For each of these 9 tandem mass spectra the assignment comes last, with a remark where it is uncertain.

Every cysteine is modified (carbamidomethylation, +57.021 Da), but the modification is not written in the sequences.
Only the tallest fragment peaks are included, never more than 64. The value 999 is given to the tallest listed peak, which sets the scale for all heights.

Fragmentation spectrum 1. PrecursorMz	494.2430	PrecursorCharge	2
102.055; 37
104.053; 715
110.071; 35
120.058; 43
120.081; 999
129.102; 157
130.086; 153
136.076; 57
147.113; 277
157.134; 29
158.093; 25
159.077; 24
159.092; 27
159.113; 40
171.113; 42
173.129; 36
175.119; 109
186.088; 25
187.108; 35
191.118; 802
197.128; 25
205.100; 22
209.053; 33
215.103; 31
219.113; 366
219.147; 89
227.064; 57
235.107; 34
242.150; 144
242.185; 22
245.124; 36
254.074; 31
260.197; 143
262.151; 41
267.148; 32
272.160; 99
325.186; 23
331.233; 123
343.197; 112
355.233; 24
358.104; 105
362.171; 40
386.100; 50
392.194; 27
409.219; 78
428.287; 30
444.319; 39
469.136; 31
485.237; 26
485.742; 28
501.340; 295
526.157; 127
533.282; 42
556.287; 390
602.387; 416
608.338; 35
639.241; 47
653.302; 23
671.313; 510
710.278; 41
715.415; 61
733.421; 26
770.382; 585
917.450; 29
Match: no reliable match

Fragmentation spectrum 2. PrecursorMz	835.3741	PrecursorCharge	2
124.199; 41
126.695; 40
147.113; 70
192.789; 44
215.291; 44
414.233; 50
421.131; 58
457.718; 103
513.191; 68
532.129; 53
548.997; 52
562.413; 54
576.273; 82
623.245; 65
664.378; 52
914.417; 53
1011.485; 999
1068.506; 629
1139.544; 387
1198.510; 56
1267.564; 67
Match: unidentified

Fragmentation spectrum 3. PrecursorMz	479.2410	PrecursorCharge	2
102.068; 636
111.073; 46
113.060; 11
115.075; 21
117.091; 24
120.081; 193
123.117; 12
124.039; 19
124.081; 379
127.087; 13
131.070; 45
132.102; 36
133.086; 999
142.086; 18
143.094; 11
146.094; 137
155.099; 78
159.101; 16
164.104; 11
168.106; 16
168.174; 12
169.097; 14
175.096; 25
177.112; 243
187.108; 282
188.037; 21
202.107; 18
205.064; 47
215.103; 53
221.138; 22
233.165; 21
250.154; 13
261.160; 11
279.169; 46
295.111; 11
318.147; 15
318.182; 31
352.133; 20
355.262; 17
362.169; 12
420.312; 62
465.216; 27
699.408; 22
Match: no reliable match

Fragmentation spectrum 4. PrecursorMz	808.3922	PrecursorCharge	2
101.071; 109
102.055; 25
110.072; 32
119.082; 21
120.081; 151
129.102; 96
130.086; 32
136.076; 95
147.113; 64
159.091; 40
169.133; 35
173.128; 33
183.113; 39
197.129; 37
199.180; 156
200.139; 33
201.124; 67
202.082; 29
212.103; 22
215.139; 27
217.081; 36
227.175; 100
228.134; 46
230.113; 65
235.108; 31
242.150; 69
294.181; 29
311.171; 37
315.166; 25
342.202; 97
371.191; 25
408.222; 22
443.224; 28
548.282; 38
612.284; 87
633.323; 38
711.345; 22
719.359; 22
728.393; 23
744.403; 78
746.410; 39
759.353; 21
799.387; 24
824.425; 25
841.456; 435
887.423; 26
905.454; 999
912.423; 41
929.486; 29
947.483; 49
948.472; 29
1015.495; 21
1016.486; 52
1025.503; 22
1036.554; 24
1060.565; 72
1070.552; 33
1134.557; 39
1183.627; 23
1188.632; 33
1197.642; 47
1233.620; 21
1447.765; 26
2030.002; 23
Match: TDSEFGQLIDSYIK [35%]
Explained peaks:
120.08 → imm F
101.07 → imm Q
129.10 → y1-H2O
136.08 → imm Y
147.11 → y1
217.08 → b2
130.09 → y1-NH3
102.06 → imm E
1036.55 → y9
799.39 → prec-H2O^2
1183.63 → y10

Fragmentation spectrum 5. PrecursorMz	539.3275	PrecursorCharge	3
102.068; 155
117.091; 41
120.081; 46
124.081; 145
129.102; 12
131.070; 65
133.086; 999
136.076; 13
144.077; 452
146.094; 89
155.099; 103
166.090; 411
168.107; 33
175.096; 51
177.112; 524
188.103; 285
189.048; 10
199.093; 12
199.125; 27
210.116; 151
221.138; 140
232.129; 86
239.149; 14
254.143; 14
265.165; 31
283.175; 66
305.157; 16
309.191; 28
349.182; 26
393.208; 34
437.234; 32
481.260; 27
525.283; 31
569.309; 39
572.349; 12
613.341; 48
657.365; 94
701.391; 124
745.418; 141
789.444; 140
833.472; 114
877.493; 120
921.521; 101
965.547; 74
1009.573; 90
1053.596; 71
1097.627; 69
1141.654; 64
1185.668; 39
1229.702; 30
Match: no reliable match

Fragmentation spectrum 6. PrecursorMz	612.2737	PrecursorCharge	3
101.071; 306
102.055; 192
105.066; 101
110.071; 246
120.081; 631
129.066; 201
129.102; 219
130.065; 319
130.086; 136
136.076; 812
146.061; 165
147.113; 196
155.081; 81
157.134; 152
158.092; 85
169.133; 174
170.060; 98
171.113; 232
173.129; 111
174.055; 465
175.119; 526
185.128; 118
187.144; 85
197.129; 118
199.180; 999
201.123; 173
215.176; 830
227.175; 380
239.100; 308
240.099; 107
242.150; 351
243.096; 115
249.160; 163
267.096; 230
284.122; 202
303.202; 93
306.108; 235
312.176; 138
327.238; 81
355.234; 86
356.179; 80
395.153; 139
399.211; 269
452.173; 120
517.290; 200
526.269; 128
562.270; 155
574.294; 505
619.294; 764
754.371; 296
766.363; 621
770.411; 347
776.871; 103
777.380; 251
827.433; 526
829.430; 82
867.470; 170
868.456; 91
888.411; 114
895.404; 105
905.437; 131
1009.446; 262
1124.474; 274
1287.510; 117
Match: unidentified

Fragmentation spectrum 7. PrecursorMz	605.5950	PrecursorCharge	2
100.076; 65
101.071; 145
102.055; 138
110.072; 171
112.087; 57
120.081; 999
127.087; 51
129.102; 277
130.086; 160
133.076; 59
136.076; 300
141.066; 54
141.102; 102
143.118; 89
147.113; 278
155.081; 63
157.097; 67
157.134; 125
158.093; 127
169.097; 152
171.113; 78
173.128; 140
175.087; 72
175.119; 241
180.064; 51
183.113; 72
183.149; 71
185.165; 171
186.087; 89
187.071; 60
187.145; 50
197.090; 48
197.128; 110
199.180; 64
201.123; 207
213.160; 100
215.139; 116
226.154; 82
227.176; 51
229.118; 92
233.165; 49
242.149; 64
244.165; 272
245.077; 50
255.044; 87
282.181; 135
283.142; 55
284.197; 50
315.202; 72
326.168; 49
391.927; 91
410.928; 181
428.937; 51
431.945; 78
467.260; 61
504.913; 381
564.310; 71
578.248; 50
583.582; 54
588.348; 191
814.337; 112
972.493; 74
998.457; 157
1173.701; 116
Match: unidentified

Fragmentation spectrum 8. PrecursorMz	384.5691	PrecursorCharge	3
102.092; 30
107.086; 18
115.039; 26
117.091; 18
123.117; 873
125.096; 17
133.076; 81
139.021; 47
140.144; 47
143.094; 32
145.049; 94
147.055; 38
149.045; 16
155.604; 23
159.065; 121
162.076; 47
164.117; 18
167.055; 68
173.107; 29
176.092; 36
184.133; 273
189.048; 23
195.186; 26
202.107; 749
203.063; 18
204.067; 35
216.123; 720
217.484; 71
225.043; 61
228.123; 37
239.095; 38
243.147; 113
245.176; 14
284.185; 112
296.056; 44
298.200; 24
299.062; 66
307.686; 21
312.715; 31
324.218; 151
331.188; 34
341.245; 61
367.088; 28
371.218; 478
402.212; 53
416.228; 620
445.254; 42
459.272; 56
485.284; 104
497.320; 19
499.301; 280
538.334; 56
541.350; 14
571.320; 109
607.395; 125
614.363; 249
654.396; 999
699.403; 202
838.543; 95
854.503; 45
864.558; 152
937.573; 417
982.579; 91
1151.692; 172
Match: no peptide assigned

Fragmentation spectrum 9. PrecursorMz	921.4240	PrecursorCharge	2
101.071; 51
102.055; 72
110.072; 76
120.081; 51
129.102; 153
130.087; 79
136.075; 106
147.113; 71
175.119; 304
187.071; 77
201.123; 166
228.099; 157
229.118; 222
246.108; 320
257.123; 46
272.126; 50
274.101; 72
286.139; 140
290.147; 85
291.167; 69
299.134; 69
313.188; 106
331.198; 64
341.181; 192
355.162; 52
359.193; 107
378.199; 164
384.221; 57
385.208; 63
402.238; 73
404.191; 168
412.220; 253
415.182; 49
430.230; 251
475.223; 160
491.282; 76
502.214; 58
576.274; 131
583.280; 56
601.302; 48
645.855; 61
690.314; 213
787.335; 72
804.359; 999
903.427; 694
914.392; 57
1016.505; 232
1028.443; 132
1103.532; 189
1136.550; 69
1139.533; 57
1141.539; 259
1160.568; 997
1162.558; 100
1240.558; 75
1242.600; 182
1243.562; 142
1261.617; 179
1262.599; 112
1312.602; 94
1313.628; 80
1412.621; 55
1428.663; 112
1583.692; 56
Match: unidentified

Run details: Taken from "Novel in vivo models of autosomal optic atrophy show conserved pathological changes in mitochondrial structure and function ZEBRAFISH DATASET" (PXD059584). Sample: Danio rerio. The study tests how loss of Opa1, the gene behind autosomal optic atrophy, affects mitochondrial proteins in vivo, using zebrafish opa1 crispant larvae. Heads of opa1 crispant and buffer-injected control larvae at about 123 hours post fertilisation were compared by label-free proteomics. The peptides come from proteins digested with trypsin. Instrument used: Q Exactive. Where isotope peaks gave a fragment's charge, it was converted to its singly charged m/z.